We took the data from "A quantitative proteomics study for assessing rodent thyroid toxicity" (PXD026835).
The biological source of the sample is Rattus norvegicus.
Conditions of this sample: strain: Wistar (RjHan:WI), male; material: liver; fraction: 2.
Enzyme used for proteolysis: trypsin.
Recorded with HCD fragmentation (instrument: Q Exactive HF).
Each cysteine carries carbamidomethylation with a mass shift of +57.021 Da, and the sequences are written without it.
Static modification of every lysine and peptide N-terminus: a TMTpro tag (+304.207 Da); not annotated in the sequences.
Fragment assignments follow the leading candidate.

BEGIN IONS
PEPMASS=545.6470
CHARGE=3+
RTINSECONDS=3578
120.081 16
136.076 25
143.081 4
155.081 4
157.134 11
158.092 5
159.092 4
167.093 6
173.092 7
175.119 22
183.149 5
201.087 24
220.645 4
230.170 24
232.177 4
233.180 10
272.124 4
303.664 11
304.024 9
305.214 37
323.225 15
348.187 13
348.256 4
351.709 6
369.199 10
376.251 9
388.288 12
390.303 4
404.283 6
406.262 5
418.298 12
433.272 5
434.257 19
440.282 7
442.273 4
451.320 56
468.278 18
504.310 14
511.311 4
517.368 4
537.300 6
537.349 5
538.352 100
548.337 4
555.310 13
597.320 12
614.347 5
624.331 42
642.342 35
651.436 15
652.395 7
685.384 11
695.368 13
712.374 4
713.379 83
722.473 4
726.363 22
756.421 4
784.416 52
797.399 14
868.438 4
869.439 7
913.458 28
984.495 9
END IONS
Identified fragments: 451.320 is y1 +K, 538.352 is y2 +S, 651.436 is y3 +I, 722.473 is y4 +A, 468.278 is b1 +Y, 555.310 is b2 +S, 642.342 is b3 +S, 713.379 is b4 +A, 784.416 is b5 +A, 913.458 is b6 +E, 984.495 is b7 +A, 537.300 is b2-H2O, 624.331 is b3-H2O, 695.368 is b4-H2O, 440.282 is a1, 614.347 is a3, 685.384 is a4, 756.421 is a5, 143.081 is internal AA, 173.092 is internal AE-CO, 201.087 is internal AE, 272.124 is internal AAE, 136.076 is Imm-Y, 305.214 is intact tag
Match: YSSAAEAISK
Chance of being right: 0.99
Formula: C60[13C]14H121N13[15N]4O23; Calculated monoisotopic mass: 1633.9172 Da; Matched intensity: 63%; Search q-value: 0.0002; From protein: Carbonic anhydrase 1 (Ca1, B0BNN3); Protein positions: 129-138; Taxon: Rattus norvegicus; Precursor neutral mass: 1633.919 Da; Order not fixed by the main ion series: none